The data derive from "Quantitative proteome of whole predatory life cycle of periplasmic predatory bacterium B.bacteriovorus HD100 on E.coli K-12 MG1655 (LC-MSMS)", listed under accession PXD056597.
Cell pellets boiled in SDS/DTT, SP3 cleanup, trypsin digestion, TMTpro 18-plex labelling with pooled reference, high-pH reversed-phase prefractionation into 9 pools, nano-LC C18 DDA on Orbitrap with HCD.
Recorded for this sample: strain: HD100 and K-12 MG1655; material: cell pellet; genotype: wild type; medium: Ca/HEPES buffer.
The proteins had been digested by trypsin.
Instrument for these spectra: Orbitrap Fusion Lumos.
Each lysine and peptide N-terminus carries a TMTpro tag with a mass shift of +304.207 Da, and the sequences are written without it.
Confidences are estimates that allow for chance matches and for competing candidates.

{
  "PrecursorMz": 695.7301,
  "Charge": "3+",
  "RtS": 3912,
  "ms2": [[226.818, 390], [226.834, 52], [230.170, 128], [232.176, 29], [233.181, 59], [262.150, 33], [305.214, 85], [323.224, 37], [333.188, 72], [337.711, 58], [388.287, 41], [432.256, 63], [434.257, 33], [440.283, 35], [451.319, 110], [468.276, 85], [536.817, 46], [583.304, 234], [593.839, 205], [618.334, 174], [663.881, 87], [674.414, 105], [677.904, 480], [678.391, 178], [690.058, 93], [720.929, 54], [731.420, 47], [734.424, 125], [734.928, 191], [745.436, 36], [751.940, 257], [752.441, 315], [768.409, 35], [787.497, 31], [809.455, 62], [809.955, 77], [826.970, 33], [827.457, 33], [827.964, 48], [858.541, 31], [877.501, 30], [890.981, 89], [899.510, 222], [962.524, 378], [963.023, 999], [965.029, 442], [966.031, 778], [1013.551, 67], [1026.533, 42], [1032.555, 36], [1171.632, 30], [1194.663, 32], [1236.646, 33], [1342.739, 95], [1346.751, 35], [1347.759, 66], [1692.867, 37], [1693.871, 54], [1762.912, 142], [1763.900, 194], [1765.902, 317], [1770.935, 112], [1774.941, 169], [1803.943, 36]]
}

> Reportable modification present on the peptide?
Modifications to report: none.

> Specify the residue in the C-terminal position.
Arginine, written R.

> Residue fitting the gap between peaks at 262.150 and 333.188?
For a gap of 71.038, the match is alanine (A), with residue mass 71.037.

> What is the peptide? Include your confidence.
YDGKNPAIWVASR (99%)

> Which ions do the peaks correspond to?
y11++ M+1 = 752.441, y11++ = 751.940, b2 = 583.304, y8 = 899.510, b5++ = 593.839, b8++ M+1 = 734.928, y5 = 618.334, b8++ = 734.424, parent-NH3+++ = 690.058, cleaved tag = 305.214, b1 = 468.276, y12++ M+1 = 809.955, y3 = 333.188, y9 = 1013.551, y4 = 432.256, y12++ = 809.455, b9++ M+1 = 827.964, y6 = 731.420, b4++ = 536.817, a1 = 440.283, b9++ = 827.457, y2 = 262.150

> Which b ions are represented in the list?
b1, b2, b4, b5, b8 and b9.

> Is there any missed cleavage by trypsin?
The missed-cleavage count is 1, with no cut after K4.